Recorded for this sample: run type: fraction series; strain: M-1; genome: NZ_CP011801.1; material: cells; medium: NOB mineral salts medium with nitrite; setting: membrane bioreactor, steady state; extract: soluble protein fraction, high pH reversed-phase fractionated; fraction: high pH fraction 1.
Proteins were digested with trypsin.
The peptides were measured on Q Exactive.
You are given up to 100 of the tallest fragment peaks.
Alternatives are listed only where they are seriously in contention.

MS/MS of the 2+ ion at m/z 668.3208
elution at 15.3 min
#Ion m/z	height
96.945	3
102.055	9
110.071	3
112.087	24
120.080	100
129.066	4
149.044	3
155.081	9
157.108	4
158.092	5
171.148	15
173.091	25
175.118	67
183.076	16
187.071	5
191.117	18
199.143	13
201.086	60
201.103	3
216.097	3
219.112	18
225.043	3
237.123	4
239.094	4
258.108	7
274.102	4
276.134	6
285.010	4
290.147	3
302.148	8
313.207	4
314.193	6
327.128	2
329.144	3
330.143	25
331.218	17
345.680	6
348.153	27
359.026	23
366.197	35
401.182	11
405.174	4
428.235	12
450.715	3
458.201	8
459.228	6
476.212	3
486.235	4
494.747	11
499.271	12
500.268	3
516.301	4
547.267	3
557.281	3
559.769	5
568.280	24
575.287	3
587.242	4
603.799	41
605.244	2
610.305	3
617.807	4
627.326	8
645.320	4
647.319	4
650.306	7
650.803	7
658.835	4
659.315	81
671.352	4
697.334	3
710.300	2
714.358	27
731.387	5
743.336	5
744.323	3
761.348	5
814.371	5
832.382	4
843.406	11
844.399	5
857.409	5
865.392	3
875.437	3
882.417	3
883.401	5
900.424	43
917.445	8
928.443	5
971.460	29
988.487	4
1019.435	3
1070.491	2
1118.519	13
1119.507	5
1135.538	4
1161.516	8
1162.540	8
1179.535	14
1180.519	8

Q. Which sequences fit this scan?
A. EAFAGESQANRR
Conf.: 0.99

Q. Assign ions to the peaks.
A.
y1	175.118
y2	331.218
y4	516.301
y6	731.387
y6^2	366.197
y8	917.445
y8^2	459.228
y9	988.487
y9^2	494.747
y10^2	568.280
y11^2	603.799
b2	201.086
b3	348.153
b5	476.212
b11	1161.516
y1-H2O	157.108
y1-NH3	158.092
y2-H2O	313.207
y2-NH3	314.193
y3-NH3	428.235
y4-NH3	499.271
y5-NH3	627.326
y6-NH3	714.358
y7-NH3	843.406
y8-NH3	900.424
y8-NH3^2	450.715
y9-NH3	971.460
y9-NH3^2	486.235
y10-NH3	1118.519
y10-NH3^2	559.769
b2-H2O	183.076
b3-H2O	330.143
b4-H2O	401.182
b5-H2O	458.201
b6-H2O	587.242
a1	102.055
a2	173.091
parent-H2O^2	659.315
internal AG	129.066
internal GE	187.071
internal AF-CO	191.117
internal SQ	216.097
internal AF	219.112
internal AGE	258.108
internal GES	274.102
internal FAG	276.134
internal AFA	290.147
internal FAGE	405.174
immonium R-NH3	112.087
immonium F	120.080

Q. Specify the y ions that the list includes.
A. y1, y2, y4, y6, y8, y9, y10 and y11.

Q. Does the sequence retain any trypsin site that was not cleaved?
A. Missed sites: 1, after R11.

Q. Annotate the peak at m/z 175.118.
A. Ion: y1. m/z: 175.118. Corresponds to the last residue (R), charge 1+.

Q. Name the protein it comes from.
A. Rubrerythrin (rbr, A0A0K2GF07), residues 16 to 27.